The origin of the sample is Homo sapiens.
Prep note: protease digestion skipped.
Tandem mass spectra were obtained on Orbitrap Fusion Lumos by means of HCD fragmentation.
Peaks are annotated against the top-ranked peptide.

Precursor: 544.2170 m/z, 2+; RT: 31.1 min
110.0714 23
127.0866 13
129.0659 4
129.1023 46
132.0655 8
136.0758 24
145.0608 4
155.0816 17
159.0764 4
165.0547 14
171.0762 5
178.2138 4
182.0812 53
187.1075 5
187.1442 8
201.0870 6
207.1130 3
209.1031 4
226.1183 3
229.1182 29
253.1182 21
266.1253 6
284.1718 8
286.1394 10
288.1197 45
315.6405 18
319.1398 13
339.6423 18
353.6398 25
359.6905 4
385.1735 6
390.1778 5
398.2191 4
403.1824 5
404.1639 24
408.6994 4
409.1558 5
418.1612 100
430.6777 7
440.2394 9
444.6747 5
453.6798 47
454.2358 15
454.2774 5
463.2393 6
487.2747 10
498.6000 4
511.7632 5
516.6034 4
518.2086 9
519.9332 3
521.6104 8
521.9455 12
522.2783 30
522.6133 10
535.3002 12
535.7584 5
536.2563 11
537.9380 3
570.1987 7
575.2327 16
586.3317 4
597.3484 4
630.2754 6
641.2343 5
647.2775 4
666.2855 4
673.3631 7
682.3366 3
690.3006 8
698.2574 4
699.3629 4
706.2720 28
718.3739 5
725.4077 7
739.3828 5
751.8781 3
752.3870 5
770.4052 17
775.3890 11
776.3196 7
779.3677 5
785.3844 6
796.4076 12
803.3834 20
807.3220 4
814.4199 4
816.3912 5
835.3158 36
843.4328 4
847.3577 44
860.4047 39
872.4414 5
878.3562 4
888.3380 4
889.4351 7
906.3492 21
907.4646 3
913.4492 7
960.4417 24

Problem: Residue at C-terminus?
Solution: Tyrosine, i.e. Y.

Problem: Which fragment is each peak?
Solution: 182.0812 y1+; 253.1182 y2+; 266.1253 b2+; 403.1824 b3+; 518.2086 b4+; 575.2327 b5+; 288.1197 b5++; 706.2720 b6+; 353.6398 b6++; 835.3158 b7+; 418.1612 b7++; 906.3492 b8+; 453.6798 b8++; 385.1735 b3-H2O+; 409.1558 b7-H2O++; 888.3380 b8-H2O+; 444.6747 b8-H2O++; 807.3220 a7+; 878.3562 a8+; 110.0714 immonium H; 136.0758 immonium Y

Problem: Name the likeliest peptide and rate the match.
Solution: HQHDGMEAY
Estimated confidence: 99%
Likely interfering peptide: KLAEQEAHY/2 at m/z 544.77, with 319.1398 y2+; 390.1778 y3+; 647.2775 y5+; 699.3629 b6+; 770.4052 b7+; 776.3196 y6+; 847.3577 y7+; 907.4646 b8+; 960.4417 y8+